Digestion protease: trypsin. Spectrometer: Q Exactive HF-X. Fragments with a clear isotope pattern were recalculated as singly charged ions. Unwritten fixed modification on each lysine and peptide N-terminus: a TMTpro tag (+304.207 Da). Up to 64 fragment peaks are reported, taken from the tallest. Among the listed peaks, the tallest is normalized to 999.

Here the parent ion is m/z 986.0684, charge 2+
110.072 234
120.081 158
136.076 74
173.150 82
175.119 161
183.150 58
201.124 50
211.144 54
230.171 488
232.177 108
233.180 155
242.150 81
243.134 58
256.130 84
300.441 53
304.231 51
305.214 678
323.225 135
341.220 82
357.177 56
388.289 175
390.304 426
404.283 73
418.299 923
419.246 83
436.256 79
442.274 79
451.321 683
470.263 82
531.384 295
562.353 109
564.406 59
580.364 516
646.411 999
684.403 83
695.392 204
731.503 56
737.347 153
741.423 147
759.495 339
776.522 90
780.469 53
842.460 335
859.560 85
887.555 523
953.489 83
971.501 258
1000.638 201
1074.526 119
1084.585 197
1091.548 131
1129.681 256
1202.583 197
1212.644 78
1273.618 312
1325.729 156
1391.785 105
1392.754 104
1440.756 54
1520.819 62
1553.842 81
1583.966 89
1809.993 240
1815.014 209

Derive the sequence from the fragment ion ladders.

Precursor: m/z 986.0684; charge: 2+; neutral mass: 1970.122 Da.

The y-ion series, read from the C-terminus, with a start of 19.018 (water plus a proton):
y1 451.321: +432.303 = K(+304.21)
y2 580.364: +129.043 = E
y3 695.392: +115.028 = D
y4 842.460: +147.068 = F
y5 971.501: +129.041 = E
y6 1084.585: +113.084 = L/I
y7 1212.644: +128.059 = Q
y8 1325.729: +113.085 = L/I
y9 1440.756: +115.027 = D
y10 1553.842: +113.086 = L/I
Final y -> MH+: 417.29 = L/I with the terminal +304.21

b series, N-terminal end first, starting from the mass of a proton (1.007):
b1 418.299: +417.292 = L/I with the terminal +304.21
b2 531.384: +113.085 = L/I
b3 646.411: +115.027 = D
b4 759.495: +113.084 = L/I
b5 887.555: +128.060 = Q
b6 1000.638: +113.083 = L/I
b7 1129.681: +129.043 = E
b9 1391.785: +262.104 = a gap that may be D + F (this step gives no order)
b10 1520.819: +129.034 = E
From the final b ion to the whole peptide (MH+ minus water): 432.30 = K(+304.21)

ILDLQLEFDEK, calculated mass 1970.122 Da, is the peptide that was matched. Telling L from I takes more than these masses.

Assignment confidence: very strong
Peak annotations:
immonium F	120.081
LQ internal	242.150
LE internal	243.134
cleaved tag	305.214
DLQ internal	357.177
a1	390.304
b1	418.299
y1	451.321
LDLQ internal	470.263
b2	531.384
y2-18	562.353
y2	580.364
b3	646.411
y3	695.392
a4	731.503
b4	759.495
y4	842.460
a5	859.560
b5	887.555
y5-18	953.489
y5	971.501
b6	1000.638
y6	1084.585
b7	1129.681
y7	1212.644
y8	1325.729
b9	1391.785
y9	1440.756
b10	1520.819
y10	1553.842